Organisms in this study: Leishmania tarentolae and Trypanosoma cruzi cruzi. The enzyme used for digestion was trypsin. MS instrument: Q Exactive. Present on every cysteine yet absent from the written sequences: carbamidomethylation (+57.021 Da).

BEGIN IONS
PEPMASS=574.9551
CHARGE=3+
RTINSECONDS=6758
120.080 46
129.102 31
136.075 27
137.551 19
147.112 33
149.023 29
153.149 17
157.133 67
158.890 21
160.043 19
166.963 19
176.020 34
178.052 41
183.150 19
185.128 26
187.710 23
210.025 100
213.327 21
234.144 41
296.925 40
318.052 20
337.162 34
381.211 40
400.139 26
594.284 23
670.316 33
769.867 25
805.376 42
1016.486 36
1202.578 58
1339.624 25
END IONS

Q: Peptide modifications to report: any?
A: Negative.

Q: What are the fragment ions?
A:
imm(F): 120.080
y1-H2O+: 129.102
imm(Y): 136.075
y1+: 147.112
a2+: 157.133
b2+: 185.128
y2+: 234.144
internal-AQH: 337.162
y3+: 381.211
y10++: 670.316
y12++: 769.867
y13++: 805.376
y8+: 1016.486
y9+: 1202.578
y10+: 1339.624

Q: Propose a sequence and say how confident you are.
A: LAAQHWYTEELFSK
Match confidence: 99%

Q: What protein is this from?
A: Uncharacterized protein (C3747_240g56, A0A2V2VQD6, Trypanosoma cruzi), residues 112 to 125.